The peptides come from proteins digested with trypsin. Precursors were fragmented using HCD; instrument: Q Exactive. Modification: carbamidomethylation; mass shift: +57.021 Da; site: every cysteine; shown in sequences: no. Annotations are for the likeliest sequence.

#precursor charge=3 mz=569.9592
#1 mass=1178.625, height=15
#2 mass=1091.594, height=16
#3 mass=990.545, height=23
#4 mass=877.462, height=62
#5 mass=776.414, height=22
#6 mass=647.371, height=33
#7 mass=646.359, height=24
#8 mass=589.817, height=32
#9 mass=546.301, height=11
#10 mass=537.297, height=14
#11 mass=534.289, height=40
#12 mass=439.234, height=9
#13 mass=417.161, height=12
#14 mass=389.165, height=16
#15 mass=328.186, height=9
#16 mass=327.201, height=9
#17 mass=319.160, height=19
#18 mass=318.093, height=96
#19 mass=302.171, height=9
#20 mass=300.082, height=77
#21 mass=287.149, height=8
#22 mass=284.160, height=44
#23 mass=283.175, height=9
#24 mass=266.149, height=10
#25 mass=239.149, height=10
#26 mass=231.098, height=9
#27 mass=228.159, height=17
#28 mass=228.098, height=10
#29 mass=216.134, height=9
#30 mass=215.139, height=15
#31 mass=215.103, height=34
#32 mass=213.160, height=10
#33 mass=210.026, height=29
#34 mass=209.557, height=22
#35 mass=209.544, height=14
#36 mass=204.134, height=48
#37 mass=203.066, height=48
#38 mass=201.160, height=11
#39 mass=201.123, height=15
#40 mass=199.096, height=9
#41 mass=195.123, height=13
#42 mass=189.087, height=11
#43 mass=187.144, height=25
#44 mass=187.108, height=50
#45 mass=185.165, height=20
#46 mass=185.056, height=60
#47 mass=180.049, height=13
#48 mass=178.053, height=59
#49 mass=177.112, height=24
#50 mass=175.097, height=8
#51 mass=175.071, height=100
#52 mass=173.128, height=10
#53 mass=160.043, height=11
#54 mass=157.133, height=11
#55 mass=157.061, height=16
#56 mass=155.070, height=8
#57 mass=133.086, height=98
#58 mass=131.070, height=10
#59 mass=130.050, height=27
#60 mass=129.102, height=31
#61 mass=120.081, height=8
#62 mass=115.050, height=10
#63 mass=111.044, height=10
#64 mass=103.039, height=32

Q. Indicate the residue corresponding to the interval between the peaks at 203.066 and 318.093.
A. The match is aspartate (D): gap 115.027, residue mass 115.027.

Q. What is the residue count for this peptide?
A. 16 residues in total.

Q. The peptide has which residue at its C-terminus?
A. K = lysine.

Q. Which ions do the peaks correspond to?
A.
- y1-H2O, 129.102
- int(LS-CO), 173.128
- a2, 175.071
- b2-H2O, 185.056
- int(VL-CO), 185.165
- y2-NH3, 187.108
- int(TL-CO), 187.144
- int(ST), 189.087
- int(LS), 201.123
- b2, 203.066
- y2, 204.134
- int(VL), 213.160
- int(DV), 215.103
- int(TL), 215.139
- int(SK), 216.134
- int(TE), 231.098
- int(LST-H2O), 284.160
- b3-H2O, 300.082
- int(LST), 302.171
- b3, 318.093
- y3, 319.160
- int(DVL), 328.186
- a4, 389.165
- b4, 417.161
- y8^2, 439.234
- y5, 534.289
- y10-H2O^2, 537.297
- y10^2, 546.301
- y11^2, 589.817
- y12^2, 646.359
- y6, 647.371
- y7, 776.414
- y8, 877.462
- y9, 990.545
- y10, 1091.594
- y11, 1178.625

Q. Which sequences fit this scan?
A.
1) DSDVLSTLTEISKDGK (confidence 99%)

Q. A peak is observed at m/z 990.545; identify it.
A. That peak, m/z 990.545, is y9: the last 9 residues (LTEISKDGK), charge 1+.